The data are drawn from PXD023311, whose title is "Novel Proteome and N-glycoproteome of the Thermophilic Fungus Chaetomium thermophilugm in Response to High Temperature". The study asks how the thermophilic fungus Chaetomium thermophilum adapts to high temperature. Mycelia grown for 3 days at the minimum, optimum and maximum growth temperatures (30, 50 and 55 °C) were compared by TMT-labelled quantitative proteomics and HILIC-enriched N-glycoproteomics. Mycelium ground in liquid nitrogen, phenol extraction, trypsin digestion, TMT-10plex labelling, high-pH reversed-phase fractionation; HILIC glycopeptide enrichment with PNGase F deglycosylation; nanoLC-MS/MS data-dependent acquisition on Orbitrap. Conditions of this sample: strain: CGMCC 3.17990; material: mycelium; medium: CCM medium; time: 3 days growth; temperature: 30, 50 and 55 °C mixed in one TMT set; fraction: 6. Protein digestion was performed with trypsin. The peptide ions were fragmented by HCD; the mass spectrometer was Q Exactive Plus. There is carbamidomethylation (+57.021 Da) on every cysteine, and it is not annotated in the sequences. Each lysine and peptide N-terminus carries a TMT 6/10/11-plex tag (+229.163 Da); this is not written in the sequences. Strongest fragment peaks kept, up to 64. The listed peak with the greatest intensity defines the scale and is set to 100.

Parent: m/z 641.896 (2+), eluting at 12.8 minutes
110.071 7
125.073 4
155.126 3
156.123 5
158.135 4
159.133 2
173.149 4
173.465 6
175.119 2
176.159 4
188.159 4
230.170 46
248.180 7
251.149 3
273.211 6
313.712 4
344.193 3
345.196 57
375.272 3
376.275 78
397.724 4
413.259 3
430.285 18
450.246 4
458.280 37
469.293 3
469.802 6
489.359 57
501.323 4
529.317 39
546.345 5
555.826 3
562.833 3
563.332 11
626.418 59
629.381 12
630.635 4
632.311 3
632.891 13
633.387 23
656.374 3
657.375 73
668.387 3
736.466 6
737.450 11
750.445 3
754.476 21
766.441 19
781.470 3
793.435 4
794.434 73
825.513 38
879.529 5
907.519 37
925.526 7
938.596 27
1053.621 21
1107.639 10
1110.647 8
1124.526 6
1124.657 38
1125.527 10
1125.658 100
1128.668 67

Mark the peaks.
376.275  y1 +K
489.359  y2 +I
626.418  y3 +H
754.476  y4 +Q
825.513  y5 +A
413.259  y5++
938.596  y6 +I
469.802  y6++
345.196  b1 +D
458.280  b2 +I
529.317  b3 +A
657.375  b4 +Q
794.434  b5 +H
397.724  b5++
907.519  b6 +I
736.466  y4-H2O
737.450  y4-NH3
430.285  a2
501.323  a3
629.381  a4
766.441  a5
879.529  a6
632.891  parent-H2O++
633.387  parent-NH3++
251.149  int(HI)
450.246  int(IAQH)
110.071  imm(H)
230.170  tag ion

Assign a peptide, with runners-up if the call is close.
DIAQHIK
Assignment confidence: firm, 99%

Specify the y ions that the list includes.
y1, y2, y3, y4, y5 and y6.